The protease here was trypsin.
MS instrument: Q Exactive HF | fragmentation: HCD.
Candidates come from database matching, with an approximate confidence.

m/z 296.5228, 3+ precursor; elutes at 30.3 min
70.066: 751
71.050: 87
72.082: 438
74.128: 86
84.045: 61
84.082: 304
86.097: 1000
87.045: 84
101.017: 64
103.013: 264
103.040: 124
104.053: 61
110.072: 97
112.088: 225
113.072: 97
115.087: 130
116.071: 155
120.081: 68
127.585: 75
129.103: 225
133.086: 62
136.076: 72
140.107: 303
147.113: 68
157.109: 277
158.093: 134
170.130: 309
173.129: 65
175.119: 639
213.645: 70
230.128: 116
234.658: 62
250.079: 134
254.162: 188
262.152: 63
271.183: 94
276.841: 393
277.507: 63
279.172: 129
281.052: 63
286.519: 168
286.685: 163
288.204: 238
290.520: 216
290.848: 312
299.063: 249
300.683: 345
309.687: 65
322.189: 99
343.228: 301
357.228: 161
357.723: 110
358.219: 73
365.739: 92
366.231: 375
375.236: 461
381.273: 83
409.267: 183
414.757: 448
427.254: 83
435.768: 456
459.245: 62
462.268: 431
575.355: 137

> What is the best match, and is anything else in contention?
#1 RRLSSLR 0.99

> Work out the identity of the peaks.
ion	m/z
imm L/I	86.097
imm R-NH3	112.088
b2++	157.109
y1-NH3+	158.093
y1+	175.119
y5-H2O++	279.172
y2+	288.204
precursor-H2O+++	290.520
precursor-NH3+++	290.848
b5++	300.683
b6++	357.228
y6++	366.231
y3+	375.236
b3-NH3+	409.267
y4+	462.268
y5+	575.355

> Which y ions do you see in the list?
y1, y2, y3, y4, y5 and y6.

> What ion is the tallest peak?
m/z 86.097 is assigned as imm L/I, that is, the immonium ion of leucine or isoleucine.

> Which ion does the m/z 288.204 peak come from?
m/z 288.204 is y2+: the last 2 residues (LR), charge 1+.